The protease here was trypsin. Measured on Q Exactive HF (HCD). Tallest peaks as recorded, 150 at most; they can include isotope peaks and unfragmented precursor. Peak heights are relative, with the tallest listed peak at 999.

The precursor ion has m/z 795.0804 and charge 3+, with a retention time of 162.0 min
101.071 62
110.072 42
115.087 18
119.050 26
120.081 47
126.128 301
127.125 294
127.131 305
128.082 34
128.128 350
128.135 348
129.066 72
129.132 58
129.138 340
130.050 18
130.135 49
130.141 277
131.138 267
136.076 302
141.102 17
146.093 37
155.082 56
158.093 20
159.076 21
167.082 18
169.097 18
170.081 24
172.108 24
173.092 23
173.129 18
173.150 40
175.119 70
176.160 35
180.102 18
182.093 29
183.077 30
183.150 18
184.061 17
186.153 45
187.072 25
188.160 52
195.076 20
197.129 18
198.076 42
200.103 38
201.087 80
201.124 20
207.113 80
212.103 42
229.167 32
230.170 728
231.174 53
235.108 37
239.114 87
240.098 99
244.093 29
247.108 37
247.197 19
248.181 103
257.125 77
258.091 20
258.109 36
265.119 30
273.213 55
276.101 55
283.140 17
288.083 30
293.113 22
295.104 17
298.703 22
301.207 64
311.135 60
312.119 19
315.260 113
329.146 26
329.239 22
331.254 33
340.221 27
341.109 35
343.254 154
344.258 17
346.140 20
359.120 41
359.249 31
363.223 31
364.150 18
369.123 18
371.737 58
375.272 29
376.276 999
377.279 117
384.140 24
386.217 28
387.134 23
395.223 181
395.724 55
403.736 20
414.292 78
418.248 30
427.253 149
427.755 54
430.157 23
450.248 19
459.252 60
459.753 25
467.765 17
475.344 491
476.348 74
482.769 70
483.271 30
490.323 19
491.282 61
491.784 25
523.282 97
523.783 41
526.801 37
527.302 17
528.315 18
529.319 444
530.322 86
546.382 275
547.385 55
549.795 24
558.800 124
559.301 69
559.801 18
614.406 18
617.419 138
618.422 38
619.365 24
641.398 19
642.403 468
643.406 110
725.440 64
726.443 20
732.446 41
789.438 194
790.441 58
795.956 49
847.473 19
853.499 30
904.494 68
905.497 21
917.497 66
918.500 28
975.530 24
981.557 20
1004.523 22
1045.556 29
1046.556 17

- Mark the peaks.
  101.071 imm(Q) | 126.128 reporter ion | 127.125 reporter ion | 127.131 reporter ion | 128.128 reporter ion | 128.135 reporter ion | 129.066 int(AG) | 129.132 reporter ion | 129.138 reporter ion | 130.135 reporter ion | 130.141 reporter ion | 131.138 reporter ion | 136.076 imm(Y) | 159.076 int(AD-CO) | 172.108 int(QA-CO) | 173.092 int(AE-CO) | 183.077 int(AE-H2O) | 187.072 int(AD) | 200.103 int(QA) | 201.087 int(AE) | 207.113 int(YA-CO) | 230.170 whole tag | 231.174 whole tag isotope | 235.108 int(YA) | 244.093 int(AGD) | 257.125 int(QQ) | 258.109 int(DAA) | 265.119 int(EY-CO) | 276.101 int(M(ox)Q) | 288.083 int(GDD) | 293.113 int(EY) | 311.135 int(QAE-H2O) | 315.260 a(1)+ | 329.146 int(QAE) | 343.254 b(1)+ | 344.258 b(1)+ isotope | 346.140 int(AEY-H2O) | 359.120 int(AGDD) | 359.249 y(1)-NH3+ | 364.150 int(AEY) | 376.276 y(1)+ | 377.279 y(1)+ isotope | 414.292 b(2)+ | 475.344 y(2)+ | 476.348 y(2)+ isotope | 529.319 b(3)+ | 530.322 b(3)+ isotope | 546.382 y(3)+ | 547.385 y(3)+ isotope | 614.406 a(4)+ | 617.419 y(4)+ | 618.422 y(4)+ isotope | 642.403 b(4)+ | 643.406 b(4)+ isotope | 725.440 b(5)-CH4SO+ | 726.443 b(5)-CH4SO+ isotope | 732.446 y(5)+ | 789.438 b(5)+ | 790.441 b(5)+ isotope | 847.473 y(6)+ | 853.499 b(6)-CH4SO+ | 904.494 y(7)+ | 905.497 y(7)+ isotope | 917.497 b(6)+ | 918.500 b(6)+ isotope | 975.530 y(8)+ | 981.557 b(7)-CH4SO+ | 1045.556 b(7)+ | 1046.556 b(7)+ isotope

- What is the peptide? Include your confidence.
  (tmt)-IADLM(ox)QQAEYAGDDAAVK(tmt)
Est. probability: 0.99
Lower-ranked matches: nothing close

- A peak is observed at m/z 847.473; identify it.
  m/z 847.473 is assigned as y(6)+, that is, the last 6 residues (DDAAVK), charge 1+.